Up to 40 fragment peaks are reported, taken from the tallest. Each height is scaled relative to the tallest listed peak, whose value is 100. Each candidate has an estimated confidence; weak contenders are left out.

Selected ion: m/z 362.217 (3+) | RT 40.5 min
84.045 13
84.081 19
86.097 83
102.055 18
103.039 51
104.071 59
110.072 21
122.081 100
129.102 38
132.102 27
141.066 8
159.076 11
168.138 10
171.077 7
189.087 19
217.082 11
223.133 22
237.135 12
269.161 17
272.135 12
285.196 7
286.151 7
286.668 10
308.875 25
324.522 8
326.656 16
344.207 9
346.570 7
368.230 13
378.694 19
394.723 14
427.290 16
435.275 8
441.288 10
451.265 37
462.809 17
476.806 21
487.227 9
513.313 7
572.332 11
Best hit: RDLKHFRI
ID confidence: 0.95
Chemical formula: C49H81N17O11
Intensity explained: 24%
Bonds covered: 4 of 7
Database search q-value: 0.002
From protein: U3 small nucleolar RNA-associated protein 15 homolog (UTP15, Q8TED0)
Position in protein: 366-373
Taxon: Homo sapiens
Neutral mass: 1083.629 Da
Order not shown by the fragments: R1-D2, L3-K4, F6-R7
Assigned peaks: 132.102 is y1 | 435.275 is y3 | 572.332 is y4 | 286.668 is y4^2 | 272.135 is b2 | 513.313 is b4 | 84.081 is imm K-17 | 86.097 is imm L/I | 110.072 is imm H

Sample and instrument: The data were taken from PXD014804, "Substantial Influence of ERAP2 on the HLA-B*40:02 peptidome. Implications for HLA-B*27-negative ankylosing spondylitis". Species of origin: Homo sapiens. Experimental condition: strain: HMy2.C1R transfected with HLA-B*40:02; material: B lymphoblastoid cells; extract: HLA class I-bound peptides (W6/32 immunoaffinity, acid elution). The peptides were not produced by a protease digestion step. Setup: Q Exactive, HCD.